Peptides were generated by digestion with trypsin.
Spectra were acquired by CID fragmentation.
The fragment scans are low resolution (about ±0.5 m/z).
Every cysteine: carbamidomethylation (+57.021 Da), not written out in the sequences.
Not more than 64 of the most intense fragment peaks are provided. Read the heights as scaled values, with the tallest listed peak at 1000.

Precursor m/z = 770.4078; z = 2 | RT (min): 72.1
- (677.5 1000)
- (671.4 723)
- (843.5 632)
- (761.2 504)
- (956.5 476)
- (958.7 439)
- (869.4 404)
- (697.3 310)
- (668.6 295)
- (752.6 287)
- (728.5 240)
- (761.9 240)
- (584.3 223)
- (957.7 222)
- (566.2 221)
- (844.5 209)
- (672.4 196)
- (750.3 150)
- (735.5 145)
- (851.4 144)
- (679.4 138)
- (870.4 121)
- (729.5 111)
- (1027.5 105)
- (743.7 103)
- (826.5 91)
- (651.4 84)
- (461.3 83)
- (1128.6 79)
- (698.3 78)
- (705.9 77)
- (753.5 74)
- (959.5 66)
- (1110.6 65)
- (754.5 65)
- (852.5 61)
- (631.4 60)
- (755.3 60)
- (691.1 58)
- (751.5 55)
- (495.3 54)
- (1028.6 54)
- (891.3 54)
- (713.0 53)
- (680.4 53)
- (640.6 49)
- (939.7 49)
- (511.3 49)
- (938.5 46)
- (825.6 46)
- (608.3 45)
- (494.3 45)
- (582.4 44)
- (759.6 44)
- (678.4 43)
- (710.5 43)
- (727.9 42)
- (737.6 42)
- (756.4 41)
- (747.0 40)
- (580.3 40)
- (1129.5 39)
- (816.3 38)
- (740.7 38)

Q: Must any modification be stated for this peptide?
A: None to report.

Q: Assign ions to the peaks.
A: 461.3 -> y4, 495.3 -> b5-H2O, 566.2 -> b6-H2O, 584.3 -> b6, 668.6 -> y13-H2O++, 671.4 -> y6, 672.4 -> y6 13C, 677.5 -> y13++, 679.4 -> b7-H2O, 697.3 -> b7, 698.3 -> b7 13C, 713.0 -> y14++, 750.3 -> b8-H2O, 761.2 -> precursor-H2O++, 826.5 -> y8-NH3, 843.5 -> y8, 844.5 -> y8 13C, 851.4 -> b9-H2O, 869.4 -> b9, 870.4 -> b9 13C, 956.5 -> y9, 957.7 -> y9 13C, 1027.5 -> y10, 1028.6 -> y10 13C, 1110.6 -> y11-H2O, 1128.6 -> y11, 1129.5 -> y11 13C

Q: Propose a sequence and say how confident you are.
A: DAPQTAIATPLGQTR
Conf.: confident, 99%
Next best: none close